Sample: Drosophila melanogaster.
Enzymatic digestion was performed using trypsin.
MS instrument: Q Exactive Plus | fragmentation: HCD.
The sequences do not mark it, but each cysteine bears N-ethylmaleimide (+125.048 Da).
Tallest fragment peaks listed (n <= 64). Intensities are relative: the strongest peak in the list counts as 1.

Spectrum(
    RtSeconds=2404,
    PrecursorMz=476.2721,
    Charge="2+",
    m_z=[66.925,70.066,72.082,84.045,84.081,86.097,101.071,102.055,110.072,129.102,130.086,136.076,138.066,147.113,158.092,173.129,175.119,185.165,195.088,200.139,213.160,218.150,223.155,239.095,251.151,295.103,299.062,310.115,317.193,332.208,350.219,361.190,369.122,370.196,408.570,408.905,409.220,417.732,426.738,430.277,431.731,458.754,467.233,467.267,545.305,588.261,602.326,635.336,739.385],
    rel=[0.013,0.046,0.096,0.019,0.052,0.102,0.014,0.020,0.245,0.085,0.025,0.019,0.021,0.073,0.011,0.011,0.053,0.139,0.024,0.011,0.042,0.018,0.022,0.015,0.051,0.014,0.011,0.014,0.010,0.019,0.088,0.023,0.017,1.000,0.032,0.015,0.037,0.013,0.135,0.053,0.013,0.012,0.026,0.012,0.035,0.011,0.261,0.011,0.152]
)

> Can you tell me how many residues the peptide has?
A total of 9 residues.

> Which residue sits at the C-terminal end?
Residue: arginine (R).

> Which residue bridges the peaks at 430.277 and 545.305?
Gap: 115.028 | Match: aspartate (D) | Residue mass: 115.027

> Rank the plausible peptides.
VLHGDLAAR
Match confidence: 0.99

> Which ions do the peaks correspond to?
m/z 370.196: y7^2
m/z 602.326: y6
m/z 110.072: immonium H
m/z 739.385: y7
m/z 185.165: a2
m/z 426.738: y8^2
m/z 86.097: immonium L/I
m/z 72.082: immonium V
m/z 350.219: b3
m/z 430.277: y4
m/z 175.119: y1
m/z 251.151: int LH
m/z 213.160: b2
m/z 545.305: y5
m/z 195.088: int HG
m/z 361.190: y7-18^2
m/z 223.155: int LH-28
m/z 332.208: b3-18
m/z 310.115: int HGD
m/z 417.732: y8-18^2
m/z 467.267: precursor-18^2
m/z 158.092: y1-17
m/z 317.193: y3